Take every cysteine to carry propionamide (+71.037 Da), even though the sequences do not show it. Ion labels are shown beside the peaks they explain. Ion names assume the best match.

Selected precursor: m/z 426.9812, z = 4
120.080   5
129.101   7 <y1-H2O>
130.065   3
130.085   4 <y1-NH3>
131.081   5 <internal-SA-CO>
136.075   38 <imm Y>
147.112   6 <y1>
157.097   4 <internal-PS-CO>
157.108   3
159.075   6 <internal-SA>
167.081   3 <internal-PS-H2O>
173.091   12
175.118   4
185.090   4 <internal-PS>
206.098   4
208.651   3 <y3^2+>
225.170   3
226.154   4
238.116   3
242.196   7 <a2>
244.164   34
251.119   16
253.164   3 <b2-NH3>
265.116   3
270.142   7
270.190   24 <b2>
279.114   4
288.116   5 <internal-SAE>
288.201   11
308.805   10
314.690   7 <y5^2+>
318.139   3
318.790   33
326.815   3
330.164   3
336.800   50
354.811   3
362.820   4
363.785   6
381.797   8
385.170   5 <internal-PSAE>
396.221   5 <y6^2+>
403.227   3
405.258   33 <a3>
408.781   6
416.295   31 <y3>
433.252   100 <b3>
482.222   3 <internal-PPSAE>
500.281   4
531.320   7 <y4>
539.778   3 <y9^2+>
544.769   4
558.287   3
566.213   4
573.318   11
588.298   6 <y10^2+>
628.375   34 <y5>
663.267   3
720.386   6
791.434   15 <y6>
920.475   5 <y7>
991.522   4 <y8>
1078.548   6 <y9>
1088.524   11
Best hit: RLYPPSAEYPDLRK (confidence 99%)
Formula: C78H121N21O22; Error: -2.2 ppm; Matched intensity: 57%; Bonds covered: 11 of 13; From protein: Creatine kinase U-type, mitochondrial (CKMT1A, P12532); Neutral mass: 1703.896 Da

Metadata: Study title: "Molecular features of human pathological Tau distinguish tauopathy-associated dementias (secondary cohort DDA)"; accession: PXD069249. Sample origin: Homo sapiens. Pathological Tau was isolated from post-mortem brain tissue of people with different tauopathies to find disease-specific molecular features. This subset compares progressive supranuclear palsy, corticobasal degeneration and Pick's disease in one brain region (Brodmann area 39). Conditions of this sample: material: brain tissue, Brodmann area 39; extract: sarkosyl-insoluble fraction; clinical group: Pick's disease. Peptides were generated by digestion with trypsin. Fragmentation was carried out by HCD, with Q Exactive HF as the instrument.